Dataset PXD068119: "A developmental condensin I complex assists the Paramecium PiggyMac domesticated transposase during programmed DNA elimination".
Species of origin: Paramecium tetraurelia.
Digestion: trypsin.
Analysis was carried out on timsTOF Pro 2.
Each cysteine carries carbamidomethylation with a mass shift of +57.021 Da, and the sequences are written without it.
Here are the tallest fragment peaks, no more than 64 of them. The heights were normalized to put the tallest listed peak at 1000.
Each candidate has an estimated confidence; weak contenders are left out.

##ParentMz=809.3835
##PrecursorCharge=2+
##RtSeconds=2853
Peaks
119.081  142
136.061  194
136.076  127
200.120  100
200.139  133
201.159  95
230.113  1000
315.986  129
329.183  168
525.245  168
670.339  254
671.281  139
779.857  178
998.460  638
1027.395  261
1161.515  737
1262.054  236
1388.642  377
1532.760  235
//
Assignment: TQVQYSGTIDCFAK
How sure: 0.90
Molecular formula: C70H108N18O24S | Calculated mass: 1616.7505 Da | Precursor mass error: +1.2 ppm | Backbone bonds with an ion: 5 of 13 | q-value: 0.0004 | Residues the ladder does not order: T1-Q2, S6-D10, C11-K14
Peak identities:
m/z 525.25: y4
m/z 998.46: y9
m/z 1161.52: y10
m/z 1388.64: y12
m/z 230.11: b2
m/z 329.18: b3
m/z 200.14: y2-H2O
m/z 136.08: Y immonium